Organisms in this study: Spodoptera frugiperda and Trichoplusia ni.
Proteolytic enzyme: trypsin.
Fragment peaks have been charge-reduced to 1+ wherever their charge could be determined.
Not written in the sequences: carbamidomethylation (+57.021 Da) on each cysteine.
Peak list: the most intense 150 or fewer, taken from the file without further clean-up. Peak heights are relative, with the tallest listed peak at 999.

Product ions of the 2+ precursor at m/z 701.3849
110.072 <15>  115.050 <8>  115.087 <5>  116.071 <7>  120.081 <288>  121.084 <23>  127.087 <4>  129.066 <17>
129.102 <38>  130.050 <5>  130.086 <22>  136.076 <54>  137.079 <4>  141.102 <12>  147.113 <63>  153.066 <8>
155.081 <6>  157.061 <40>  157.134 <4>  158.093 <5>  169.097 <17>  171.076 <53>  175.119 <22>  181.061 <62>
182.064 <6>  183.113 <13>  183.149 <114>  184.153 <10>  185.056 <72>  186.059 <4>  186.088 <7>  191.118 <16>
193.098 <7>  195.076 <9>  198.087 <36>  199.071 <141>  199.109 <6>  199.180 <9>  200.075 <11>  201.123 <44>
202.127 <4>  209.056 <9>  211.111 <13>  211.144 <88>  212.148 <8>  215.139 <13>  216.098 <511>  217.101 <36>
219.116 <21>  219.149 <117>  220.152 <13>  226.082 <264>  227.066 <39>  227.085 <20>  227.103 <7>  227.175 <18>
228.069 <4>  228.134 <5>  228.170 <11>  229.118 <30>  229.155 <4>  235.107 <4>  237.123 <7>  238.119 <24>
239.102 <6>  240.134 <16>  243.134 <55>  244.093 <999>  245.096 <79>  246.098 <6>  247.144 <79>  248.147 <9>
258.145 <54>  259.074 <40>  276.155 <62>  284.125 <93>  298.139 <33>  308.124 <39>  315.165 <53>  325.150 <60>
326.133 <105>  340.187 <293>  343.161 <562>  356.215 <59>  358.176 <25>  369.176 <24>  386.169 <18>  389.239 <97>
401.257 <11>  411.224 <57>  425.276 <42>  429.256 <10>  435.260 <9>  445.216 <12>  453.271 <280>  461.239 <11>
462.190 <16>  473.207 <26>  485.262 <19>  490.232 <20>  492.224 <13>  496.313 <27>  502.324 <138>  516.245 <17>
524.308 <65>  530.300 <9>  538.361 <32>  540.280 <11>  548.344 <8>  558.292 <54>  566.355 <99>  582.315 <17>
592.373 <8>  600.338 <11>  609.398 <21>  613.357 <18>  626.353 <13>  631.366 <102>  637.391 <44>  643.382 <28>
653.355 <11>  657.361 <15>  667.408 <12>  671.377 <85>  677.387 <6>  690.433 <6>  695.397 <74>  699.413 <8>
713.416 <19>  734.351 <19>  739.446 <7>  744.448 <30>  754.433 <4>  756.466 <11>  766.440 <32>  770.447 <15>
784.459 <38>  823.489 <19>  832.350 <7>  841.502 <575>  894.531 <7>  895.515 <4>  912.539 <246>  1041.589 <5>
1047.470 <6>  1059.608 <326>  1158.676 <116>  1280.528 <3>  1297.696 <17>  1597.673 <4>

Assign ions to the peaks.
120.081 = Imm-F, 121.084 = Imm-F+i, 129.102 = y1-H2O, 130.086 = y1-NH3, 141.102 = int. AP-CO, 147.113 = y1, 169.097 = int. AP, 183.149 = int. PI-CO, 184.153 = int. PI-CO+i, 199.180 = int. LL-CO, 201.123 = int. EV-CO, 202.127 = int. EV-CO+i, 211.144 = int. PI, 212.148 = int. PI+i, 215.139 = int. IE-CO, 216.098 = a2, 217.101 = a2+i, 219.149 = int. VF-CO, 220.152 = int. VF-CO+i, 226.082 = b2-H2O, 227.066 = b2-NH3, 227.085 = b2-H2O+i, 227.175 = int. LL, 229.118 = int. EV, 243.134 = int. IE, 244.093 = b2, 245.096 = b2+i, 246.098 = b2+2i, 247.144 = int. VF, 248.147 = int. VF+i, 258.145 = y2-H2O, 276.155 = y2, 315.165 = a3, 325.150 = b3-H2O, 326.133 = b3-NH3, 340.187 = int. PIE, 343.161 = b3, 356.215 = int. IEL, 389.239 = y3, 411.224 = int. APIE, 453.271 = int. PIEL, 473.207 = b4-NH3, 485.262 = int. ELLE, 490.232 = b4, 502.324 = y4, 566.355 = int. PIELL, 613.357 = y5-H2O, 631.366 = y5, 695.397 = int. PIELLE, 744.448 = y6, 823.489 = y7-H2O, 841.502 = y7, 894.531 = y8-H2O, 895.515 = y8-NH3, 912.539 = y8, 1041.589 = y9-H2O, 1059.608 = y9, 1158.676 = y10

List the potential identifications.
NEVFAPIELLEK (99%)

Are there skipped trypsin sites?
No, none.

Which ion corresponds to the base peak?
m/z 244.093, ion b2, the first 2 residues (NE), charge 1+.

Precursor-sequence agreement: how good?
Calculated m/z: 701.3848; error: +0.1 ppm.